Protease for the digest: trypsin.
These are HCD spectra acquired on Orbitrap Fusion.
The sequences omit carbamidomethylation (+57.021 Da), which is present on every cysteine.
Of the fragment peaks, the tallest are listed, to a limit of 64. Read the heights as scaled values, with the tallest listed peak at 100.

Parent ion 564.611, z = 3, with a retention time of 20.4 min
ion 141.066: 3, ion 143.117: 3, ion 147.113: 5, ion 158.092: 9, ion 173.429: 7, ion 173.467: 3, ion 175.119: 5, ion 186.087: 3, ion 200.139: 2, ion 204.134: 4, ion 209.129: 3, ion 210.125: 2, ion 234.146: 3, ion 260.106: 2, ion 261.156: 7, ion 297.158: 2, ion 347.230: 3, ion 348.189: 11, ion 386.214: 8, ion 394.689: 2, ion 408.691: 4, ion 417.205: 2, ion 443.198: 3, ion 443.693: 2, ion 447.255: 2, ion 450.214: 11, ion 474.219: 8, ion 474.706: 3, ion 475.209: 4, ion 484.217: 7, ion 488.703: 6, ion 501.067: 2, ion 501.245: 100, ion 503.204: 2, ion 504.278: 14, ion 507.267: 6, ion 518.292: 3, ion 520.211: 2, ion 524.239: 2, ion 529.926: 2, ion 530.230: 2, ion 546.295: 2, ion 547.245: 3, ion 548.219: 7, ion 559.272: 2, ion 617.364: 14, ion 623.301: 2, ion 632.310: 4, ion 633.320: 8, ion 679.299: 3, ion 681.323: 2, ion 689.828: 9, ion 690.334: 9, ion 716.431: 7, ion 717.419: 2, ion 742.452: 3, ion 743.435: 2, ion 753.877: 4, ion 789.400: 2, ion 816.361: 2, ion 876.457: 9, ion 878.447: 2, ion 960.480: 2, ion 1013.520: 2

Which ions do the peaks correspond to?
{"147.113": "y1", "204.134": "y2", "261.156": "y3", "348.189": "y4", "447.255": "y5", "504.278": "y6", "617.364": "y7", "716.431": "y8", "876.457": "y9", "1013.520": "y10", "507.267": "y10(2+)", "632.310": "y12(2+)", "689.828": "y13(2+)", "753.877": "y14(2+)", "789.400": "y15(2+)", "186.087": "b2", "679.299": "b6", "816.361": "b7", "408.691": "b7(2+)", "488.703": "b8(2+)", "623.301": "y12-H2O(2+)", "681.323": "y13-NH3(2+)", "297.158": "b3-NH3", "158.092": "a2", "690.334": "y13(2+) M+1"}

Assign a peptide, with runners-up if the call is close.
NAKN(+0.98)SYHCVIGVSGGK
Estimated probability: 98%
Could also be: none found